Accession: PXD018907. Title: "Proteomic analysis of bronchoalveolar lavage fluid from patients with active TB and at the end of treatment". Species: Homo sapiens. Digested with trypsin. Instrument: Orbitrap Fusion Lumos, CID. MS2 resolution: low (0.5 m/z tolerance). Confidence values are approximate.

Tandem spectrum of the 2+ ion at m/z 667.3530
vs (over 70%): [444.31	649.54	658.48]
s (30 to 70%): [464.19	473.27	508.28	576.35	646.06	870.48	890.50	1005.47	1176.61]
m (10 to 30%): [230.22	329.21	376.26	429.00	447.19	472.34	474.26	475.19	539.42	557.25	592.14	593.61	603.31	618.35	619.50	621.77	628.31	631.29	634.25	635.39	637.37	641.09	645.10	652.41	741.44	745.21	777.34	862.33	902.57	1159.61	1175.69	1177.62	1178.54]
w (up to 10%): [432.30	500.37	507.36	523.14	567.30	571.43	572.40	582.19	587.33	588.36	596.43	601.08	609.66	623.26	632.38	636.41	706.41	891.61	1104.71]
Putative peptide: [TMT6plex]-VDIALEC[Carbamidomethyl]ER
Match confidence: 0.99
Modifications: a TMT 6/10/11-plex tag on the N-terminus and carbamidomethylation on C7; Elemental formula: C53[13C]4H97N14[15N]O19S; Calculated mass: 1332.6910 Da; Mass error: +0.3 ppm; Bonds covered: 7 of 8; Measured neutral mass: 1332.691 Da; Termini: one end was not made by the enzyme
Fragment annotation: b1+ 329.21, b2+ 444.31, y3-NH3+ 447.19, y3+ 464.19, b3-H2O+ 539.42, b3+ 557.25, b4+ 628.31, p-H2O++ 658.48, y5+ 706.41, b5+ 741.44, y6+ 777.34, b6+ 870.48, y7+ 890.50, y7+ isotope 891.61, y8+ 1005.47, b8+ 1159.61